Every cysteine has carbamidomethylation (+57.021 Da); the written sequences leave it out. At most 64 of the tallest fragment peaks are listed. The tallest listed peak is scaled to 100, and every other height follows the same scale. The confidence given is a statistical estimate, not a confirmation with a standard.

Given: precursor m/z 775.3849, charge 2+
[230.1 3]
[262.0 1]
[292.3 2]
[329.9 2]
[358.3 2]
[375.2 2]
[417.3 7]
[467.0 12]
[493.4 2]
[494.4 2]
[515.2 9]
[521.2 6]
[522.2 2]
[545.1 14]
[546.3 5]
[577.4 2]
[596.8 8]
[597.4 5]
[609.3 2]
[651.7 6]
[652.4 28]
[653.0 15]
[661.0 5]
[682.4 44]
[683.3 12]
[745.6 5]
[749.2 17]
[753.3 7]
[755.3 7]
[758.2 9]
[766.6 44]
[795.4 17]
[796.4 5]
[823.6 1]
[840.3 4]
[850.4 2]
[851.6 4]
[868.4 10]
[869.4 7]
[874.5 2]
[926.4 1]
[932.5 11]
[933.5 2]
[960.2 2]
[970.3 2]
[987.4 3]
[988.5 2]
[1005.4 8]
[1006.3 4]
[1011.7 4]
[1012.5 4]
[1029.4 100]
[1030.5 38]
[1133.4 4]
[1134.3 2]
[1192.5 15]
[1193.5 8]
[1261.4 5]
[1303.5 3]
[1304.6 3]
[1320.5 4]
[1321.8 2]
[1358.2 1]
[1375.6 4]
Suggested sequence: TQQYPHLHQQNR - almost certain
Modifications: none | Theoretical neutral mass: 1548.7546 Da | Bonds covered: 10 of 11 | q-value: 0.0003 | From protein: Protein TANC2 (TANC2, Q9HCD6) | Position in protein: 1855-1866 | Protein's organism: Homo sapiens | Measured neutral mass: 1548.755 Da | Residues whose order the peaks leave open: T1-Q2
Peak annotations: 230.1 [b2], 358.3 [b3], 417.3 [y3], 467.0 [y7++], 493.4 [a4], 515.2 [y8++], 521.2 [b4], 522.2 [b4 13C], 545.1 [y4], 546.3 [y4 13C], 596.8 [y9++], 661.0 [y10++], 682.4 [y5], 683.3 [y5 13C], 755.3 [b6], 766.6 [precursor-H2O++], 795.4 [y6], 796.4 [y6 13C], 840.3 [a7], 850.4 [b7-H2O], 851.6 [b7-NH3], 868.4 [b7], 869.4 [b7 13C], 932.5 [y7], 933.5 [y7 13C], 987.4 [b8-H2O], 1005.4 [b8], 1006.3 [b8 13C], 1029.4 [y8], 1030.5 [y8 13C], 1133.4 [b9], 1134.3 [b9 13C], 1192.5 [y9], 1193.5 [y9 13C], 1261.4 [b10], 1303.5 [y10-NH3], 1304.6 [y10-NH3 13C], 1320.5 [y10], 1375.6 [b11]

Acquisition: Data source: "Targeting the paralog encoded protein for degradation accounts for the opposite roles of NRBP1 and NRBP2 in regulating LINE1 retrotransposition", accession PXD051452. This sample is of Homo sapiens origin. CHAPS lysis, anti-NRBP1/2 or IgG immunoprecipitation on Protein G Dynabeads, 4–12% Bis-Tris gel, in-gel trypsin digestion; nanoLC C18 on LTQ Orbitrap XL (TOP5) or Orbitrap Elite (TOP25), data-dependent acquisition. Recorded for this sample: strain: MCF-7; material: cells; extract: immunoprecipitate, in-gel trypsin digest. For digestion, trypsin was used. Fragment masses are of low resolution, good to about 0.5 m/z.